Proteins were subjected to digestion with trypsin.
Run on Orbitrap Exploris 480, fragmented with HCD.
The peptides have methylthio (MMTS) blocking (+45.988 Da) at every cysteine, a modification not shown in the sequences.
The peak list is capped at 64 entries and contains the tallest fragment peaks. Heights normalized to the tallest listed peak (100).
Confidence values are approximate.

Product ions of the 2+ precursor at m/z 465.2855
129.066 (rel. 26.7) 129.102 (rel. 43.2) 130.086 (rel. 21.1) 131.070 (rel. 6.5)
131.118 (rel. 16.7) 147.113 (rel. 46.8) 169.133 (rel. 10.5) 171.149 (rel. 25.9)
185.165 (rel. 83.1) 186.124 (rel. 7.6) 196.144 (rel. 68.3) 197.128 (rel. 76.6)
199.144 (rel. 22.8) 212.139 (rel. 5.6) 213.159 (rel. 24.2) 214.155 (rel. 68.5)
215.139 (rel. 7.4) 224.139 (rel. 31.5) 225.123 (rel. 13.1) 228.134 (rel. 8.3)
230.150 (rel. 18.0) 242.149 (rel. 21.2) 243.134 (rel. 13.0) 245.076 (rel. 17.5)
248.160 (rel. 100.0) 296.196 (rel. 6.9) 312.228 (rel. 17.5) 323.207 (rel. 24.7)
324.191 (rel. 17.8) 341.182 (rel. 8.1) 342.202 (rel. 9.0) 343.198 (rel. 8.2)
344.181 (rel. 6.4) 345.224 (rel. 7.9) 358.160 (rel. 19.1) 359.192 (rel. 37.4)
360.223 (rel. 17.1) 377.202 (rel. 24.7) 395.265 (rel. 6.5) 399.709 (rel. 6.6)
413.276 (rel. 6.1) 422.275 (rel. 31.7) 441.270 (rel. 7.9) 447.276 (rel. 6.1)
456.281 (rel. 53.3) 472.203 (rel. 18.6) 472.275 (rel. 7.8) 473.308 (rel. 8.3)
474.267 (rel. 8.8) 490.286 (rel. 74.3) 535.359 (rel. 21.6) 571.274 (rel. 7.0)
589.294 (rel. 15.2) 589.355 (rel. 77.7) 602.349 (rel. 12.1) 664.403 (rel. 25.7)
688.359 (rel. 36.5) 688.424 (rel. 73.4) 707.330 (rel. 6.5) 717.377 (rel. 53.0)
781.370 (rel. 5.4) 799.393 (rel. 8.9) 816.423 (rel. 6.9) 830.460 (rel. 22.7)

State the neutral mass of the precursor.
928.556 Da, calculated as (m/z − 1.00728) × 2.

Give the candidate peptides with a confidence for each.
1. QIVVLETK 99%

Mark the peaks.
mz,ion
129.102,y1-18
130.086,y1-17
147.113,y1
171.149,int(VV-28)
185.165,int(IV-28)
199.144,int(VV)
213.159,int(IV)
214.155,a2
215.139,int(LE-28)
224.139,b2-18
225.123,b2-17
230.150,y2-18
242.149,b2
243.134,int(LE)
248.160,y2
312.228,int(IVV)
323.207,b3-18
324.191,b3-17
342.202,int(VLE)
344.181,int(LET)
359.192,y3-18
377.202,y3
422.275,b4-18
441.270,int(VVLE)
456.281,prec-18^2+
472.275,y4-18
490.286,y4
535.359,b5-18
589.355,y5
664.403,b6-18
688.424,y6

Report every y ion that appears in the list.
y1, y2, y3, y4, y5 and y6.

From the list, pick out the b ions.
b2.

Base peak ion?
m/z: 248.160 | Ion: y2 | Description: the last 2 residues (TK), charge 1+

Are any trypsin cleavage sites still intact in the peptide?
No.